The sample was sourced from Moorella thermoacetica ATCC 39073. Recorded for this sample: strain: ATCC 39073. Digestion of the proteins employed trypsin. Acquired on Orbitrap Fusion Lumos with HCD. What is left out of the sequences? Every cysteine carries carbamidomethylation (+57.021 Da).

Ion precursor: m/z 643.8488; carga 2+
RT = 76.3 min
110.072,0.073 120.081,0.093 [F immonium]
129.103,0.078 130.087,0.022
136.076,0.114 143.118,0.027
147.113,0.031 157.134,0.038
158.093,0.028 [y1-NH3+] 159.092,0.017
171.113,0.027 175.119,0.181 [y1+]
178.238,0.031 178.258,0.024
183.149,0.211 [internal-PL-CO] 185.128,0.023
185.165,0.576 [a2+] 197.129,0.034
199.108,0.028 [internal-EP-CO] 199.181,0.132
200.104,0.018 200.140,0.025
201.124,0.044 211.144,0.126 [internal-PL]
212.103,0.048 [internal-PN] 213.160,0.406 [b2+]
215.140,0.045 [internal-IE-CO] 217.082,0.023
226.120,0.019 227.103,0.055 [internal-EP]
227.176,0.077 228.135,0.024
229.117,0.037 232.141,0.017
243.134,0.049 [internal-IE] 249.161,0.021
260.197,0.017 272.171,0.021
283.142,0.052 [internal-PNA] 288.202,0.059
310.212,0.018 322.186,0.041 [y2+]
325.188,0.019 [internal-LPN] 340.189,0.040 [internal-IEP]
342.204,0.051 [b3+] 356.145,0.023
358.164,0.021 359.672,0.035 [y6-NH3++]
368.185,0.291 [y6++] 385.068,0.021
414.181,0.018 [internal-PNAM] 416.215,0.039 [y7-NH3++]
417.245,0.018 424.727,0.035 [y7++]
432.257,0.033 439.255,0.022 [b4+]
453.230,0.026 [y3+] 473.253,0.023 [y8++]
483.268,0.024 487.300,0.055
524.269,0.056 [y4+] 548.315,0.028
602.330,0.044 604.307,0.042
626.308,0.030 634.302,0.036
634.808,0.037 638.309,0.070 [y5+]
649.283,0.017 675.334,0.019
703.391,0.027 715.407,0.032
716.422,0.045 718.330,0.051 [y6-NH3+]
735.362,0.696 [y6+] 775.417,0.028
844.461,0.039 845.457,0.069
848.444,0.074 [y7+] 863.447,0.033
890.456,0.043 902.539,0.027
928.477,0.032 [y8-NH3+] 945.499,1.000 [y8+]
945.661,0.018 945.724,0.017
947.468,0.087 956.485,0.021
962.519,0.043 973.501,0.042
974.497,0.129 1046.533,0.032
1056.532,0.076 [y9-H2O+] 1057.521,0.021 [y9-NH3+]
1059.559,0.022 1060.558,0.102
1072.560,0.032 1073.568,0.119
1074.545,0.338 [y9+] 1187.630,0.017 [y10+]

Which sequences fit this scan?
VIEPLPNAMFR (99%)

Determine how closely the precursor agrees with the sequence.
Taking 643.8499 as the calculated m/z, the error equals -1.7 ppm.